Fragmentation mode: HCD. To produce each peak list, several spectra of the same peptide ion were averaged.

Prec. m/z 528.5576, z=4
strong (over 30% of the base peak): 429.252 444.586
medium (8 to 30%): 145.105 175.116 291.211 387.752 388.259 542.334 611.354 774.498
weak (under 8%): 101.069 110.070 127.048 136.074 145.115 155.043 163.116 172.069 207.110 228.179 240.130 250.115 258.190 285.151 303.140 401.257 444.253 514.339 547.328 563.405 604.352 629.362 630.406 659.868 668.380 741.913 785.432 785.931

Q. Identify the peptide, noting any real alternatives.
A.
  (+144.10)-IGNLSFQNYRPNK(+144.10)K(+144.10) (very high, 99%)

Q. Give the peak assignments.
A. y1 +K(+144.10) 291.211; y2 +K(+144.10) 563.405; y4 +PN 774.498; y4++ 387.752; y6++ +YR 547.328; y7++ +N 604.352; y8++ +Q 668.380; y9++ +F 741.913; y10++ +S 785.432; b1 +(+144.10)-I 258.190; b3 +GN 429.252; b4 +L 542.334; b5 +S 629.362; y8-NH3++ 659.868; b5-H2O 611.354; a3 401.257; a4 514.339; internal GN 172.069; internal GNL 285.151; imm Q 101.069; imm Y 136.074; cleaved tag 145.105; y10++ 13C 785.931